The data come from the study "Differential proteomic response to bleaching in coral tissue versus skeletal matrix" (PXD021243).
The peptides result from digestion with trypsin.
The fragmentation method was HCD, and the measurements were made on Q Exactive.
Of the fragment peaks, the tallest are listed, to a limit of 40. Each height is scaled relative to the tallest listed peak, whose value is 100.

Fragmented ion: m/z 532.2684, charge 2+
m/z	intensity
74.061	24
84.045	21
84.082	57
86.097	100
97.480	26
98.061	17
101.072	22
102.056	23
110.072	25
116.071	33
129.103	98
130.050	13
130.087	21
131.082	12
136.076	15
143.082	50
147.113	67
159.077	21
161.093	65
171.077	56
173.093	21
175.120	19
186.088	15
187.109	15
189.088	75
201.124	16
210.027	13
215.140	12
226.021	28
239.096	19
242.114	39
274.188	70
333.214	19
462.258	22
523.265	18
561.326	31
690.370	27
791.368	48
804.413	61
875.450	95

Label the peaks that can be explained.
T immonium = 74.061; E-H2O immonium = 84.045; K-NH3 immonium = 84.082; E immonium = 102.056; y1-H2O+ = 129.103; y1-NH3+ = 130.087; y1+ = 147.113; a2+ = 161.093; b2-H2O+ = 171.077; int(TA) = 173.093; int(AN) = 186.088; int(SV) = 187.109; b2+ = 189.088; b3-H2O+ = 242.114; y3+ = 333.214; y4+ = 462.258; precursor-H2O++ = 523.265; y5+ = 561.326; y6+ = 690.370; y7+ = 804.413; y8+ = 875.450

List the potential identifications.
STANEVESVK
Est. probability: 0.99

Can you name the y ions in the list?
y1, y3, y4, y5, y6, y7 and y8.